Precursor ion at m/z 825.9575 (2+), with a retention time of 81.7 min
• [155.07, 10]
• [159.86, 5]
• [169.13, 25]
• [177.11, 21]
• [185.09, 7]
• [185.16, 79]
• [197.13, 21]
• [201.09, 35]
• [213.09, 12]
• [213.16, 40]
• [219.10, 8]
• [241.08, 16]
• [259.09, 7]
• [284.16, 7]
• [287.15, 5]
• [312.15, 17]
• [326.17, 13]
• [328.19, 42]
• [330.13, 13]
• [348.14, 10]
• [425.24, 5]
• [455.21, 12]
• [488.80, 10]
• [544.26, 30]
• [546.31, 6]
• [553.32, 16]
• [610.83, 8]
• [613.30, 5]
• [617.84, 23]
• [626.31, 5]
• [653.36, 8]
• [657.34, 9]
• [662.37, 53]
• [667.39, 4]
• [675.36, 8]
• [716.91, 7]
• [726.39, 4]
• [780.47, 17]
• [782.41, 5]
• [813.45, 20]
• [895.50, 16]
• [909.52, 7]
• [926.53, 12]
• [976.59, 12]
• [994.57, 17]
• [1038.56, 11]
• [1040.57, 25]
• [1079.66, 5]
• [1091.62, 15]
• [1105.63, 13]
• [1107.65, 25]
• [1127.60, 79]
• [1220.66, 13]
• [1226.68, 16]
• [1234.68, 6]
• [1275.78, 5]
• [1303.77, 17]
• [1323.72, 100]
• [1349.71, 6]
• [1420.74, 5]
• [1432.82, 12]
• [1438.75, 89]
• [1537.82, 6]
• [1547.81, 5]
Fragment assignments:
y2 +EA 219.10
y3 +E 348.14
y5 +PV 544.26
y6 +L 657.34
y7 +R 813.45
y8 +L 926.53
y9 +N 1040.57
y10 +S 1127.60
y11 +V 1226.68
y12 +P 1323.72
y12^2+ 662.37
y13 +D 1438.75
y14 +V 1537.82
b2 +IV 213.16
b3 +D 328.19
b4 +P 425.24
b9 994.57
b10 +L 1107.65
b12 +PV 1303.77
b13 +E 1432.82
b13^2+ 716.91
y2-H2O 201.09
y3-H2O 330.13
y12-H2O^2+ 653.36
y13-H2O 1420.74
a2 185.16
a10 1079.66
a12 1275.78
int PV-CO 169.13
int DP-CO 185.09
int PV 197.13
int DP 213.09
int EE-H2O 241.08
int EE 259.09
int PVS 284.16
int VDP 312.15
int PVE 326.17
int PVEE 455.21
int PVSNLR 667.39
Putative peptide: IVDPVSNLRLPVEEA [99%]
Calculated mass: 1649.8988 Da
Explained intensity: 79%
Source protein: Desmoplakin (DSP, P15924)
Position in protein: 2301-2315
Protein's organism: Homo sapiens
Measured neutral mass: 1649.900 Da

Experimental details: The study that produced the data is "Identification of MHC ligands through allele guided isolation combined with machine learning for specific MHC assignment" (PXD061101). The sample is from Homo sapiens. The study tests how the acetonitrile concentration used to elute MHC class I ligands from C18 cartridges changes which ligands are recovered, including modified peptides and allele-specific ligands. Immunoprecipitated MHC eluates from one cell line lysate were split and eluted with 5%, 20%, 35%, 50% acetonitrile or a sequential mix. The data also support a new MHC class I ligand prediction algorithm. Conditions of this sample: strain: LP-1; material: cell line MHC class I immunopeptides; extract: 20% acetonitrile C18 elution. The spectra come from peptides that were not subjected to protease digestion. For these measurements the instrument was Q Exactive and fragmentation was done by HCD.